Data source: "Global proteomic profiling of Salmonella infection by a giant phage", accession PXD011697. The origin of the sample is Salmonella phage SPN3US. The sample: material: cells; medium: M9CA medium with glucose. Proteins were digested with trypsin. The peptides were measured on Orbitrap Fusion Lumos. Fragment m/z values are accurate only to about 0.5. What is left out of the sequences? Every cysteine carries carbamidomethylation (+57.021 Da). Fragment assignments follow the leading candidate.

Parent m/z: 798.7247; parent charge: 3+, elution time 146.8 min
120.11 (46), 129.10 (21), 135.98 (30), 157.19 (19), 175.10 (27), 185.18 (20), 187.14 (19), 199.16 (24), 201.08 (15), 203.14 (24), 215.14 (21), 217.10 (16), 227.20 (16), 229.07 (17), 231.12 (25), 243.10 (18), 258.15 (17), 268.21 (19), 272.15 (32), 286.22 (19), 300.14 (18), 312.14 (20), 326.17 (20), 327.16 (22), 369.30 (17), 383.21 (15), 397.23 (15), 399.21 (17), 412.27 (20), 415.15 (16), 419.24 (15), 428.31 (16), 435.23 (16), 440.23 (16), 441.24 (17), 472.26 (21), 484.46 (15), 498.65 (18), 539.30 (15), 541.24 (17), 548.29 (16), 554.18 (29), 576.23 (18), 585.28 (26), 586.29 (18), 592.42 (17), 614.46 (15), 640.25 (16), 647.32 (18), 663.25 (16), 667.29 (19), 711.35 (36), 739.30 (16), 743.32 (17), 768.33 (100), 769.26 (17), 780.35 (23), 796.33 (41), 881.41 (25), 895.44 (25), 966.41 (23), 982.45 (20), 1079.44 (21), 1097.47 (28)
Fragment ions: 175.10 = y1 | 435.23 = y3 | 768.33 = y6 | 881.41 = y7 | 441.24 = y7^2 | 982.45 = y8 | 1097.47 = y9 | 231.12 = b2 | 541.24 = b4 | 640.25 = b5 | 780.35 = b7-18 | 203.14 = a2 | 711.35 = y5 or b6 | 120.11 = imm F | 135.98 = imm Y | 769.26 = y6+i
Peptide call: TEYM[Oxidation]VASESVALDTLGFEFLR
Match probability: 99%
Mods: oxidation on M4 | Elemental formula: C107H164N24O36S | Calculated monoisotopic mass: 2393.1461 Da | Share of listed intensity explained: 33% | Bonds covered: 9 of 20 | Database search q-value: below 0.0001